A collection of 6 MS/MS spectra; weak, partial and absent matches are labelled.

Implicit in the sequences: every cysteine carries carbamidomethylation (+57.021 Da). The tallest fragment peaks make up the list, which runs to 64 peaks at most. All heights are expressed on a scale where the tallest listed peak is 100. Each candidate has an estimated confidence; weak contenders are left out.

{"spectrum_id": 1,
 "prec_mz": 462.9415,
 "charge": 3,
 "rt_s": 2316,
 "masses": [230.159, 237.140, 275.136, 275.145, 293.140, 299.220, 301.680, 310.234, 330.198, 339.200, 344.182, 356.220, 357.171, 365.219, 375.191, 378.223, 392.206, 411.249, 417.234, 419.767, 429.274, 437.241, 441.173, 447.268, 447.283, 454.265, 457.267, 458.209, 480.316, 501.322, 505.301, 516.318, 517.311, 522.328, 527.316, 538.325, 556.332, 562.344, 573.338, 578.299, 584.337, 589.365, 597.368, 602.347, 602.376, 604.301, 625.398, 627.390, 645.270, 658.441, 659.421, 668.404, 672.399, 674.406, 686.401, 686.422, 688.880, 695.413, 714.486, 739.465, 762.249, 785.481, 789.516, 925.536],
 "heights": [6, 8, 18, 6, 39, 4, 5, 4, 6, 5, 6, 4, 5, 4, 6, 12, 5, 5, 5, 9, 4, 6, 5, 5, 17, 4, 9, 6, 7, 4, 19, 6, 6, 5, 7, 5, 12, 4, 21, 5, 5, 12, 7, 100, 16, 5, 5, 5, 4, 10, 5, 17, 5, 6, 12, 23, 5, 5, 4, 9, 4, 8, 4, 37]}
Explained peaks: 293.140 is y2 +HH, 392.206 is y3 +V, 505.301 is y4 +L, 602.347 is y5 +P, 301.680 is y5^2, 573.338 is b5, 686.401 is b6 +L, 785.481 is b7 +V, 925.536 is y8-18, 668.404 is b6-18, 457.267 is prec-17^3, 344.182 is TLE internal, 356.220 is LEL internal
Candidate: KTTLELVPLVHH
Match confidence: 0.90
Runners-up: -
PTMs: none
Precursor mass error: -0.3 ppm
Matched intensity: 44%
Bond coverage: 6 of 11
Observed mass: 1385.803 Da

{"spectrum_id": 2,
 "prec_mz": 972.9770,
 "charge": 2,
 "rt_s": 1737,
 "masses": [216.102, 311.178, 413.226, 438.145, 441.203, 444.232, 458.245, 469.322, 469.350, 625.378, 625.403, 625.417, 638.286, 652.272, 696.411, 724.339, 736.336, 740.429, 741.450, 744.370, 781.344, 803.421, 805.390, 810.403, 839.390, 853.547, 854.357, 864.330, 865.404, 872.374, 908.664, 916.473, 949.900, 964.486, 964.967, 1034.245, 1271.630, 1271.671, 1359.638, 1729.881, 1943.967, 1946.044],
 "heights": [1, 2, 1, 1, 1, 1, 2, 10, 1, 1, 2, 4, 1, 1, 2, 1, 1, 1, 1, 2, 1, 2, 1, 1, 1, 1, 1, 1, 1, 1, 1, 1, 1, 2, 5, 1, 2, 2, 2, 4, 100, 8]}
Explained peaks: 469.322 is y4, 625.403 is y6 +GV, 740.429 is y7 +D, 1271.630 is y12, 744.370 is y14^2 +SE, 1729.881 is y16 +IE, 441.203 is b4-17, 872.374 is b8-18
Candidate: NTIESESESDIDGVPKPK
Match confidence: 0.90
Runners-up: -
PTMs: none
Precursor mass error: +3.6 ppm
Matched intensity: 13%
Bond coverage: 6 of 17
Observed mass: 1943.939 Da

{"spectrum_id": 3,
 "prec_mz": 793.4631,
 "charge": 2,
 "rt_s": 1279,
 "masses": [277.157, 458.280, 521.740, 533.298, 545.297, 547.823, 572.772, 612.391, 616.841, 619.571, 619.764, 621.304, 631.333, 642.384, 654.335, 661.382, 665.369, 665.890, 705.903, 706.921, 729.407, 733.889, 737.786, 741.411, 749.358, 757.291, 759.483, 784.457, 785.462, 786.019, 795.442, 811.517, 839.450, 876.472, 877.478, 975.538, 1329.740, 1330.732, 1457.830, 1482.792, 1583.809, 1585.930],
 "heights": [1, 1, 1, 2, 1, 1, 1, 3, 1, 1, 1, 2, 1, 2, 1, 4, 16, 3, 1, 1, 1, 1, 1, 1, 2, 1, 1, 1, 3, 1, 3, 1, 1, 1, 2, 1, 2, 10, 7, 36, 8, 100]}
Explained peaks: 661.382 is y5, 876.472 is y7 +TN, 975.538 is y8 +V, 616.841 is y10^2 +EK, 1329.740 is y11 +P, 665.369 is y11^2, 1457.830 is y12 +K, 729.407 is y12^2, 811.517 is b7, 784.457 is prec-18^2, 1585.930 is prec
Candidate: KKPEKVTNPLFER
Match confidence: 0.90
Runners-up: -
PTMs: none
Precursor mass error: +8.1 ppm
Matched intensity: 59%
Bond coverage: 7 of 12
Observed mass: 1584.912 Da

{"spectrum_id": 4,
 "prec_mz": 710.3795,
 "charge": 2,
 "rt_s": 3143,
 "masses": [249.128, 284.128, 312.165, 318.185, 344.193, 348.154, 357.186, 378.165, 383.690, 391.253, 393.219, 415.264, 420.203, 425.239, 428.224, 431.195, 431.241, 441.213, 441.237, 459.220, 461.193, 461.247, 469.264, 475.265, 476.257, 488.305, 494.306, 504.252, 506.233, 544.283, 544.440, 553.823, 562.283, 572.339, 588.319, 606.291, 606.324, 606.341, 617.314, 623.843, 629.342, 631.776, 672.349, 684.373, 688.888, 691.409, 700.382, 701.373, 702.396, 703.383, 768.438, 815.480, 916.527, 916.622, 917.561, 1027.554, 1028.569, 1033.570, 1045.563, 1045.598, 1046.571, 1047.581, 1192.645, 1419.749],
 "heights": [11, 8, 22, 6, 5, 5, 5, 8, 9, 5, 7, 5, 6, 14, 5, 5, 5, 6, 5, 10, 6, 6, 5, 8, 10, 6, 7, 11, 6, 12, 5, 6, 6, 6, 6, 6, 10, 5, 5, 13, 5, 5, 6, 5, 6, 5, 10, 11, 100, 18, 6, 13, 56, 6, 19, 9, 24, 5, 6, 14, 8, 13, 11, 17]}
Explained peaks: 702.396 is y6, 815.480 is y7 +I, 916.527 is y8 +T, 1045.563 is y9 +E, 1192.645 is y10 +F, 504.252 is b5, 588.319 is y5-17, 1027.554 is y9-18, 700.382 is b7-18, 476.257 is a5, 318.185 is VAF internal, 441.237 is ETIP internal
Candidate: GVAFETIPVDLMK
Match confidence: 0.90
Runners-up: -
PTMs: none
Precursor mass error: -2.5 ppm
Matched intensity: 36%
Bond coverage: 5 of 12
Observed mass: 1418.744 Da

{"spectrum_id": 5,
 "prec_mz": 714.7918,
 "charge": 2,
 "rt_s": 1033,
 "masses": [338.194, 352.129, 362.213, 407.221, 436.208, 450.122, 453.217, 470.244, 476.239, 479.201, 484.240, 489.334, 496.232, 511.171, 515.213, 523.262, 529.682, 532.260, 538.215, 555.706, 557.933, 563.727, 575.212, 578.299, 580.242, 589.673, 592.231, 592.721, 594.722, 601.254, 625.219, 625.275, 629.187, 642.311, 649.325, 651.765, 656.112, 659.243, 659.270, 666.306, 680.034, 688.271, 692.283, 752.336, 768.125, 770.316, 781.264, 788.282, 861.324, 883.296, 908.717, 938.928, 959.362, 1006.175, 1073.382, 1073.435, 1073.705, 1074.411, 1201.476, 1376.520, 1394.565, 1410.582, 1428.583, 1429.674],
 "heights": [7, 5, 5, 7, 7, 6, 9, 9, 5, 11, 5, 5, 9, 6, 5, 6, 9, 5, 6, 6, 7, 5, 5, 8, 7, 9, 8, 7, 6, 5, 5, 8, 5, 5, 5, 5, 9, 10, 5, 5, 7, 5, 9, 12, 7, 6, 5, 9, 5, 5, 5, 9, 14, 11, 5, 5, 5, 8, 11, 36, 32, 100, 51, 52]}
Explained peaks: 659.243 is y5, 788.282 is y6 +E, 959.362 is y8 +GN, 1073.382 is y9 +N, 470.244 is b5, 592.231 is y11-18^2, 592.721 is y11-17^2, 453.217 is b5-17, 752.336 is b8-18, 1428.583 is prec
Candidate: QVGANGNEDDSWH
Match confidence: 0.90
Runners-up: -
PTMs: none
Precursor mass error: -0.8 ppm
Matched intensity: 20%
Bond coverage: 4 of 12
Observed mass: 1427.569 Da

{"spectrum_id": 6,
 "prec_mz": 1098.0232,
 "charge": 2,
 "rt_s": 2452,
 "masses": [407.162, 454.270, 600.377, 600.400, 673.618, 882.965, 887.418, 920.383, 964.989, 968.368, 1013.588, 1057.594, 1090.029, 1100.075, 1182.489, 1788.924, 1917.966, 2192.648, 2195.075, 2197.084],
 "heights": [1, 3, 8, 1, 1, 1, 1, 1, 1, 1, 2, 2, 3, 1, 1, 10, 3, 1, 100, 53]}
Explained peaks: 600.377 is y5, 1788.924 is y16, 1917.966 is y17 +E, 407.162 is b3 +NYE, 920.383 is b8, 1182.489 is b10 +FD, 2195.075 is prec
Candidate: NYEPSEEAFDINSVPKEVK
Match confidence: 0.60
Runners-up: -
Observed mass: 2194.032 Da

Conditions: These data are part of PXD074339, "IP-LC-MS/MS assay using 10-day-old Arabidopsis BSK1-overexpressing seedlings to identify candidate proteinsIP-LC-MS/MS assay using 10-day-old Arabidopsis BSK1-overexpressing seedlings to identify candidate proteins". Species sampled: Arabidopsis thaliana. Conditions of this sample: material: seedlings; time: 10 days; extract: anti-GFP immunoprecipitation. The proteins were cleaved with trypsin. Setup: timsTOF Pro, CID.